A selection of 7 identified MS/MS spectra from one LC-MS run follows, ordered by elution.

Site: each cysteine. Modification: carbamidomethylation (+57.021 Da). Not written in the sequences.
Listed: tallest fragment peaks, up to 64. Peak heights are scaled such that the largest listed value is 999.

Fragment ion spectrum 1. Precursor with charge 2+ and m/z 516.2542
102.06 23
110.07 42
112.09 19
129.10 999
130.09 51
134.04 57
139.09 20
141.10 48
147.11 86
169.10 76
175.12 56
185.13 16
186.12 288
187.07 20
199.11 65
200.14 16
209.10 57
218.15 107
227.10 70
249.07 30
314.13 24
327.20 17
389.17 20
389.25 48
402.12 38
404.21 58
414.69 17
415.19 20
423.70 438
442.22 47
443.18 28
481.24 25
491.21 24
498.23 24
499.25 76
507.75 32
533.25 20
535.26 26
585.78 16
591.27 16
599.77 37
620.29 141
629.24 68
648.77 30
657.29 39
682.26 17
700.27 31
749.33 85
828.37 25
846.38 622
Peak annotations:
y1: 147.11
y2: 218.15
y4: 404.21
y5: 533.25
y6: 620.29
y7: 749.33
y8: 846.38
y8^2+: 423.70
b2: 186.12
b5: 499.25
y1-18: 129.10
y1-17: 130.09
y2-18: 200.14
y8-18: 828.37
y8-18^2+: 414.69
b2-17: 169.10
b5-18: 481.24
int. EG: 187.07
int. PE-28: 199.11
int. PE: 227.10
int. PES: 314.13
int. PESE: 443.18
int. PESEGE: 629.24
imm(E): 102.06
Best candidate: GKPESEGEAK
ID confidence: firm
Not ruled out: -
Theoretical neutral mass: 1030.4931 Da
Explained intensity: 81%
Bonds covered: 7 of 9
Protein: Transcription elongation factor A protein-like 4 (TCEAL4, Q96EI5)
Residues: 63-72
Measured neutral mass: 1030.494 Da
Residues the ladder does not order: G1-K2, G7-E8

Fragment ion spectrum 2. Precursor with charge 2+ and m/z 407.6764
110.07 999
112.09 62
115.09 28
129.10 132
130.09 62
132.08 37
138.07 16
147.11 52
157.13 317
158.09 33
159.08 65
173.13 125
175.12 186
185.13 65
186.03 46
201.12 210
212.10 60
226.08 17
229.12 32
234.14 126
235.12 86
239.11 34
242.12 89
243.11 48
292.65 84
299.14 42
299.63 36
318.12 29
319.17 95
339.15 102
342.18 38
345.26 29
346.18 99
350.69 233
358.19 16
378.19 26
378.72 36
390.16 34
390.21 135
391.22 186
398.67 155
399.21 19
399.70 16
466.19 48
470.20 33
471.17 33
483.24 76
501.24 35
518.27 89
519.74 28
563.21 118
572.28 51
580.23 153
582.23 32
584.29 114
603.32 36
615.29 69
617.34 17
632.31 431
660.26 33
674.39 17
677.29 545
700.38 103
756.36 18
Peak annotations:
y1: 175.12
y3: 466.19
y4: 580.23
y5: 677.29
y5^2+: 339.15
b2: 235.12
y1-17: 158.09
y2-17: 318.12
y4-17: 563.21
y5-17: 660.26
precursor-18^2+: 398.67
imm(H): 110.07
imm(R-17): 112.09
Best candidate: HPNMCR
ID confidence: good
Not ruled out: -
Theoretical neutral mass: 813.3374 Da
Explained intensity: 40%
Bonds covered: 4 of 5
Protein: Nuclear protein localization protein 4 homolog (NPLOC4, Q8TAT6)
Residues: 351-356
Measured neutral mass: 813.338 Da
Residues the ladder does not order: M4-C5

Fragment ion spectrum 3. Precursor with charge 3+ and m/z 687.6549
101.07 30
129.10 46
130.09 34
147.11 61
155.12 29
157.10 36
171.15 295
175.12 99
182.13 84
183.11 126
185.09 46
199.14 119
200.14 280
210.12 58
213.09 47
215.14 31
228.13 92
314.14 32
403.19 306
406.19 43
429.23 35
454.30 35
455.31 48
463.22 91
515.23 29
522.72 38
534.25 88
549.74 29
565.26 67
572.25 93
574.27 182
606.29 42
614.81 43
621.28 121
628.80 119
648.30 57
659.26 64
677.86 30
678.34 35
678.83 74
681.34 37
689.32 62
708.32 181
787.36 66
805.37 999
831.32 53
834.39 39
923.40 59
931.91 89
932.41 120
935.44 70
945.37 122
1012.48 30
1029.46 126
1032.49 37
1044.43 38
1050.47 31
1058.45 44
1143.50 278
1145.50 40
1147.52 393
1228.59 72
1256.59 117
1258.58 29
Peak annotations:
y1: 147.11
y4: 406.19
y5: 463.22
y6: 534.25
y7: 621.28
y8: 708.32
y9: 805.37
y9^2+: 403.19
y11: 1032.49
y12: 1147.52
y12^2+: 574.27
y19^2+: 931.91
b2: 199.14
b10: 1029.46
b10^2+: 515.23
b11: 1143.50
b11^2+: 572.25
b12: 1256.59
b12^2+: 628.80
y1-18: 129.10
y1-17: 130.09
y9-18: 787.36
y12-18^2+: 565.26
y19-17^2+: 923.40
a2: 171.15
a12: 1228.59
int. VG: 157.10
int. PS: 185.09
int. NL-28: 200.14
int. NL: 228.13
y19^2+ 13C: 932.41
Best candidate: VVGDRENGSDNLPSSAGSGDK
ID confidence: firm
Not ruled out: -
Theoretical neutral mass: 2059.9407 Da
Explained intensity: 74%
Bonds covered: 11 of 20
Protein: Tumor protein D54 (TPD52L2, O43399)
Residues: 178-198
Measured neutral mass: 2059.943 Da
Residues the ladder does not order: G3-S9, S18-D20

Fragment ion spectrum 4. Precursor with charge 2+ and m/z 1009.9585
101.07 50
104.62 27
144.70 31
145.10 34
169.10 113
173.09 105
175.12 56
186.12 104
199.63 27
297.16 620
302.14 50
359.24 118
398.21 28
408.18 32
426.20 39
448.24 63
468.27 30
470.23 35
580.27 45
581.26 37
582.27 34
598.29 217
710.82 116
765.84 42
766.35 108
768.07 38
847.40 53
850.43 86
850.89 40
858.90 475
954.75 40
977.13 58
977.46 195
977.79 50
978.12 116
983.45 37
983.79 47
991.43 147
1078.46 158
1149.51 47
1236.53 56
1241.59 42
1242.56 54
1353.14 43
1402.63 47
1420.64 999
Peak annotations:
y1: 175.12
y3: 359.24
y8: 847.40
y10: 991.43
y11: 1078.46
y12: 1149.51
y13: 1236.53
y15: 1420.64
y15^2+: 710.82
y18^2+: 858.90
b2: 173.09
b3: 302.14
b5: 470.23
b6: 598.29
y15-18: 1402.63
y16-18^2+: 765.84
y16-17^2+: 766.35
b6-18: 580.27
b6-17: 581.26
a2: 145.10
int. PA: 169.10
int. PAQ: 297.16
int. EPAQ: 426.20
imm(Q): 101.07
Best candidate: TAEPAQPSSASGSGNSDDAIR at M+1
ID confidence: good
Not ruled out: -
Theoretical neutral mass: 2016.8985 Da
Explained intensity: 76%
Bonds covered: 11 of 20
Protein: Homeobox protein cut-like 1 (CUX1, P39880)
Residues: 687-707
Measured neutral mass: 2017.902 Da (M+1 peak)
Residues the ladder does not order: T1-A2, P4-A5, P7-S8, G12-S13, G14-D18, A19-I20

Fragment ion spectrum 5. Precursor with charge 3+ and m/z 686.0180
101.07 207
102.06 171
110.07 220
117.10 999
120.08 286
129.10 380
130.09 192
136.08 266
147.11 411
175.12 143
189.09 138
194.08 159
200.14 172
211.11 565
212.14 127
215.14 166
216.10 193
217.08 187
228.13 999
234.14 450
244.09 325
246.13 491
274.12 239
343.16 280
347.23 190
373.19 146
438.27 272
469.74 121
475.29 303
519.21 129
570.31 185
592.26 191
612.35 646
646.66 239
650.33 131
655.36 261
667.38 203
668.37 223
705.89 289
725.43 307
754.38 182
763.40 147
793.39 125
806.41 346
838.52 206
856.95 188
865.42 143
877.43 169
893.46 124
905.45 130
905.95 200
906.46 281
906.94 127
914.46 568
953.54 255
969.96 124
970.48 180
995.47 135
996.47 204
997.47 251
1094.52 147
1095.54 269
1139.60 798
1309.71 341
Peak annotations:
y1: 147.11
y2: 234.14
y3: 347.23
y4: 475.29
y5: 612.35
y6: 725.43
y7: 838.52
y8: 953.54
y10: 1139.60
y10^2+: 570.31
y12: 1309.71
y12^2+: 655.36
y13^2+: 705.89
y15^2+: 806.41
y16^2+: 856.95
y17^2+: 914.46
b2: 228.13
b3: 343.16
y1-18: 129.10
y1-17: 130.09
y17-18^2+: 905.45
y17-17^2+: 905.95
b2-17: 211.11
a2: 200.14
int. TS: 189.09
int. NT: 216.10
int. DT: 217.08
int. QD: 244.09
imm(Q): 101.07
imm(E): 102.06
imm(H): 110.07
y17-17^2+ 13C: 906.46
Best candidate: VQDTSNTGLGEDIIHQLSK at M+1
ID confidence: good
Not ruled out: -
Theoretical neutral mass: 2054.0280 Da
Explained intensity: 60%
Bonds covered: 14 of 18
Protein: WD repeat-containing protein 75 (WDR75, Q8IWA0)
Residues: 792-810
Measured neutral mass: 2055.032 Da (M+1 peak)
Residues the ladder does not order: V1-Q2, S5-N6, G8-L9, G10-E11

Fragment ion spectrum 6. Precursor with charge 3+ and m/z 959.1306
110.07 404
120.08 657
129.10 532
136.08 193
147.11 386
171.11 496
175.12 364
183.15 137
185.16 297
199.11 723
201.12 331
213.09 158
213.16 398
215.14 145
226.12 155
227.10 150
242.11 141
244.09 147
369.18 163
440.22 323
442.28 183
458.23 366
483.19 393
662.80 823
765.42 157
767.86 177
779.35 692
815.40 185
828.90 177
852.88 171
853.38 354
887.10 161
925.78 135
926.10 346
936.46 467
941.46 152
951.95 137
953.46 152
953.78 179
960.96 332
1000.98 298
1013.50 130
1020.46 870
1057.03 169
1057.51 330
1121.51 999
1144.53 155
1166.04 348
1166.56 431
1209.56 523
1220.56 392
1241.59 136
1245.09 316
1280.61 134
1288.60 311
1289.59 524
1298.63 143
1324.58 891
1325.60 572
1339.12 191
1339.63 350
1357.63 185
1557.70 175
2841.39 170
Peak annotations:
y1: 175.12
y10: 1020.46
y11: 1121.51
y12: 1220.56
y13: 1357.63
y20^2+: 1057.03
y22^2+: 1166.04
y23^2+: 1209.56
y24^2+: 1245.09
y25^2+: 1288.60
y26^2+: 1339.12
b2: 199.11
b5: 458.23
y13-18: 1339.63
b4-18: 369.18
b5-18: 440.22
b26-18^2+: 1298.63
a2: 171.11
precursor-17^3+: 953.46
imm(H): 110.07
Best candidate: TPTSASSMLELETGLHVTPSPSESSSSR
ID confidence: good
Not ruled out: -
Theoretical neutral mass: 2874.3553 Da
Explained intensity: 37%
Bonds covered: 11 of 27
Protein: Phosphatidylinositide phosphatase SAC2 (INPP5F, Q9Y2H2)
Residues: 1039-1066
Measured neutral mass: 2874.370 Da
Residues the ladder does not order: T1-P2, S7-M8, L9-L15, P19-S27

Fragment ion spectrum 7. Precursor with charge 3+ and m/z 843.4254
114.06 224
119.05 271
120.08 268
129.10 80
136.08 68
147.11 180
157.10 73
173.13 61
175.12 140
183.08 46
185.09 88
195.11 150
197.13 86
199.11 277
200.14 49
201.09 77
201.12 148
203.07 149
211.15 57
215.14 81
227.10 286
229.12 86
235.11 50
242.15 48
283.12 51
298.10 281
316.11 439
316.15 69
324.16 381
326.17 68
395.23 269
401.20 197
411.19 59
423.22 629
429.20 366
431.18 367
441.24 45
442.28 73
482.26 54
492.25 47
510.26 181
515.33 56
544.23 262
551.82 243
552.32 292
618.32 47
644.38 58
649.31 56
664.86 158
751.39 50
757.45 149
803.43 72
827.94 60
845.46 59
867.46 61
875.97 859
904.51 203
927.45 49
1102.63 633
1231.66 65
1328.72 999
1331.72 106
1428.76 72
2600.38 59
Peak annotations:
y1: 175.12
y4: 515.33
y5: 644.38
y6: 757.45
y9: 1102.63
y9^2+: 551.82
y10: 1231.66
y11: 1328.72
y11^2+: 664.86
y15^2+: 875.97
b1: 114.06
b2: 201.09
b3: 316.11
b4: 429.20
b5: 544.23
y15-17^2+: 867.46
b2-18: 183.08
b3-18: 298.10
b4-18: 411.19
a4: 401.20
int. SP-28: 157.10
int. SP: 185.09
int. PP: 195.11
int. VP: 197.13
int. PT: 199.11
int. DL-28: 201.12
int. SD: 203.07
int. PE: 227.10
int. DL: 229.12
int. FS: 235.11
int. SDL: 316.15
int. PPE: 324.16
int. PEV: 326.17
int. PPEV: 423.22
int. SDLD: 431.18
imm(F): 120.08
Best candidate: [+42.0106]-ASDLDFSPPEVPEPTFLENLLR
ID confidence: firm
Not ruled out: -
Theoretical neutral mass: 2527.2482 Da
Explained intensity: 76%
Bonds covered: 13 of 21
Protein: Protein MANBAL (MANBAL, Q9NQG1)
Residues: 2-23
Measured neutral mass: 2527.254 Da
Residues the ladder does not order: F6-S7, P8-V11, P14-F16, N19-L21

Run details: Species: Homo sapiens. The sample: material: cell line; strain: A2780CP70. Proteins were cut into peptides with trypsin. Note that fragmentation was by HCD.